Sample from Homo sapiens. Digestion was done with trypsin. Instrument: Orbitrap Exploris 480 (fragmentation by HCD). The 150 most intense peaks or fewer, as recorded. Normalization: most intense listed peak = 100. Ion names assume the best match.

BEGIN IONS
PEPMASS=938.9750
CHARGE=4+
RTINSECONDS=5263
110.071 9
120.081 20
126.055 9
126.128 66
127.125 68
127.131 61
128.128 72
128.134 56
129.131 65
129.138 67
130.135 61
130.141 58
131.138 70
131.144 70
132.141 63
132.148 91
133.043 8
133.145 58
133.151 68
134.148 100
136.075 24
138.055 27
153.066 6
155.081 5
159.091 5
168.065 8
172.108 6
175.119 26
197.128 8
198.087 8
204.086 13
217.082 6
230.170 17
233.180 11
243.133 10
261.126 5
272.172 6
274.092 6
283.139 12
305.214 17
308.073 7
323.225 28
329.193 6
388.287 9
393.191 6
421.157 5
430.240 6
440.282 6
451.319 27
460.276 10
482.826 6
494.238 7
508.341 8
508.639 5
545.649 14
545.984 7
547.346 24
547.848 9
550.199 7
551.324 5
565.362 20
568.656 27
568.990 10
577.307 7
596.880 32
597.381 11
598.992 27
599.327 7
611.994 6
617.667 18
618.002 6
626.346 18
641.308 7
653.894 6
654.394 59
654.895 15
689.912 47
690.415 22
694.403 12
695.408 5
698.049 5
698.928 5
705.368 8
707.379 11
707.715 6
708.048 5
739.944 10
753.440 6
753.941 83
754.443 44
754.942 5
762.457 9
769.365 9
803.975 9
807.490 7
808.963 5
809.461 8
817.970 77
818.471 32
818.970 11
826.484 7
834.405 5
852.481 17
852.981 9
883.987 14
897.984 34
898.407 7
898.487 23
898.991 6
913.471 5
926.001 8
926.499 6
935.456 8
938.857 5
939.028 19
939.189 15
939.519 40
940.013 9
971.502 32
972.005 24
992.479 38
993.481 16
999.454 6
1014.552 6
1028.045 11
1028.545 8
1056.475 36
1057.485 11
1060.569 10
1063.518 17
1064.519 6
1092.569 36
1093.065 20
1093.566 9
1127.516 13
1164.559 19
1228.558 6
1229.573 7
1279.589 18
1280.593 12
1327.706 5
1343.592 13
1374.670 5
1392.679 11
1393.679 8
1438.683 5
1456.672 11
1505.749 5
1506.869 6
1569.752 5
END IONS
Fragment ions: 120.081 is imm F, 126.128 is tag reporter, 127.125 is tag reporter, 127.131 is tag reporter, 128.128 is tag reporter, 128.134 is tag reporter, 129.131 is tag reporter, 129.138 is tag reporter, 130.135 is tag reporter, 130.141 is tag reporter, 131.138 is tag reporter, 131.144 is tag reporter, 132.141 is tag reporter, 132.148 is tag reporter, 133.043 is imm C(cam), 133.145 is tag reporter, 133.151 is tag reporter, 134.148 is tag reporter, 153.066 is y2-NH3^2, 175.119 is y1, 217.082 is int. DT, 243.133 is int. LE, 261.126 is int. M(ox)L, 305.214 is intact tag, 308.073 is int. C(cam)M(ox), 329.193 is y3-CH4SO, 393.191 is y3, 421.157 is int. C(cam)M(ox)L, 430.240 is y4-CH4SO, 482.826 is b3^2, 494.238 is y4, 547.346 is b4^2, 547.848 is b4^2 13C, 550.199 is int. C(cam)M(ox)LE, 577.307 is y5-CH4SO, 596.880 is b5^2, 597.381 is b5^2 13C, 641.308 is y5, 654.394 is b6^2, 654.895 is b6^2 13C, 689.912 is b7^2, 690.415 is b7^2 13C, 705.368 is y6-CH4SO, 753.941 is b8^2, 754.443 is b8^2 13C, 754.942 is b8^2 13C2, 769.365 is y6, 808.963 is b9-H2O^2, 809.461 is b9-NH3^2, 817.970 is b9^2, 818.471 is b9^2 13C, 818.970 is b9^2 13C2, 834.405 is y7-CH4SO, 897.984 is b10^2, 898.407 is y7, 898.487 is b10^2 13C, 898.991 is b10^2 13C2, 935.456 is y8-CH4SO, 971.502 is b11^2, 972.005 is b11^2 13C, 992.479 is y9-CH4SO, 993.481 is y9-CH4SO 13C, 999.454 is y8, 1028.045 is b12^2, 1028.545 is b12^2 13C, 1056.475 is y9, 1057.485 is y9 13C, 1063.518 is y10-CH4SO, 1064.519 is y10-CH4SO 13C, 1092.569 is b13^2, 1093.065 is b13^2 13C, 1093.566 is b13^2 13C2, 1127.516 is y10, 1164.559 is y11-CH4SO, 1228.558 is y11, 1279.589 is y12-CH4SO, 1280.593 is y12-CH4SO 13C, 1343.592 is y12, 1392.679 is y13-CH4SO, 1393.679 is y13-CH4SO 13C, 1456.672 is y13, 1505.749 is y14-CH4SO, 1506.869 is b8, 1569.752 is y14
Leading candidate: (tmtpro)-K(tmtpro)QVEVDAQQC(cam)M(ox)LEILDTAGTEQFTAM(ox)R
Confidence: very strong, 99%
PTMs: a TMTpro tag on the N-terminus, a TMTpro tag on K1, carbamidomethylation on C10, oxidation on M11 and oxidation on M26 | Molecular formula: C146[13C]14H264N38[15N]4O54S3 | Share of listed intensity explained: 76% | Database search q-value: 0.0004 | Protein match: Ras-related protein Rap-1b (RAP1B, P61224) | Position in protein: 42-68 | Taxon: Homo sapiens | Stretches of unproven order: K1-V3, A25-M26